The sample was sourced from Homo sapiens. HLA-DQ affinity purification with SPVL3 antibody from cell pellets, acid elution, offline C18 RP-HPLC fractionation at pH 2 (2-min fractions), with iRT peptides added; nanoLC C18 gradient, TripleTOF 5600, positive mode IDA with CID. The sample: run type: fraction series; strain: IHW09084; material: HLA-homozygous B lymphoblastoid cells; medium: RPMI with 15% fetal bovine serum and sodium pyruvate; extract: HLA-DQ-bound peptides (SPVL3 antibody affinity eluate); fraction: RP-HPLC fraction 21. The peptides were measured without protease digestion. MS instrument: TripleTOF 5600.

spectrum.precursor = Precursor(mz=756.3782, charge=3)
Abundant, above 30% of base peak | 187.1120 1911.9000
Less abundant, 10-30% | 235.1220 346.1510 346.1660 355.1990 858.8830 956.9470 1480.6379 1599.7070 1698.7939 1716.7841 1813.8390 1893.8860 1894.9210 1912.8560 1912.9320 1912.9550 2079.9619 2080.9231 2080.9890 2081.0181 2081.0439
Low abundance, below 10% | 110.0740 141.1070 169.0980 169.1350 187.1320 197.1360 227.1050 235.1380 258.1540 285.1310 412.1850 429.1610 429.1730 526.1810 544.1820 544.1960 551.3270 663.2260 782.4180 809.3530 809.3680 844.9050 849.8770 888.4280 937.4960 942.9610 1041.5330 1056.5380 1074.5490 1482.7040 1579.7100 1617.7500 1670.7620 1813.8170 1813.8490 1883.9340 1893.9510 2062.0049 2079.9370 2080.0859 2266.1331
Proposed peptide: HPEGQLKFHPDTDDVPVPAPA - fairly confident, 90%
Modified residues: none; Mass error: +4.8 ppm; Share of listed intensity explained: 35%; Backbone bonds with an ion: 8 of 20; Neutral mass: 2266.113 Da
Fragment annotation:
b17: 1912.9320
b2: 235.1220
y4: 355.1990
b3-H2O: 346.1510
b15: 1716.7841
b15-H2O: 1698.7939
b19: 2081.0181
b14-H2O: 1599.7070
b17-H2O: 1894.9210
b17^2+: 956.9470
b14: 1617.7500
int PEGQ: 412.1850
y2-H2O: 169.0980
b14^2+: 809.3680
b9: 1074.5490
b9-H2O: 1056.5380
b16: 1813.8490
int PDTD: 429.1610
H immonium: 110.0740
b8: 937.4960
y6: 551.3270